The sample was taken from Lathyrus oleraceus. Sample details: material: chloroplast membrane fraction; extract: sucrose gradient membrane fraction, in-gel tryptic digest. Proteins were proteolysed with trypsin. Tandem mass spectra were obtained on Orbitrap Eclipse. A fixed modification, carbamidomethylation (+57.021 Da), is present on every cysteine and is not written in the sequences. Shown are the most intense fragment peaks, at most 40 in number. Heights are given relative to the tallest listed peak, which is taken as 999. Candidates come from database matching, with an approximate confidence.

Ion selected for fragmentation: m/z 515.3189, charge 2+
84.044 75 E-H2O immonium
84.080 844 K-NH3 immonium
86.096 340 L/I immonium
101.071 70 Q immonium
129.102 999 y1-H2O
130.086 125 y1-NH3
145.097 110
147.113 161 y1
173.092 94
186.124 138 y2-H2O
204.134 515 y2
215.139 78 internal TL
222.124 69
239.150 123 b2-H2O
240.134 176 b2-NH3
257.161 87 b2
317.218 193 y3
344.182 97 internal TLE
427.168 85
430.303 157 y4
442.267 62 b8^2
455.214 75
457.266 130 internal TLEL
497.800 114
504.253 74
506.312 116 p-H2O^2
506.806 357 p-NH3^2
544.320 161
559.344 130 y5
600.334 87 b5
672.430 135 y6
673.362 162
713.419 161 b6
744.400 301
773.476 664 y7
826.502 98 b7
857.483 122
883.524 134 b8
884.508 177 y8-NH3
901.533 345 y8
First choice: KQTLELLGK
Estimated probability: 0.99
Other candidates: none
Theoretical neutral mass: 1028.6230 Da
Precursor mass error: +0.2 ppm
Share of listed intensity explained: 83%
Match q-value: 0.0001
Order taken from the database: none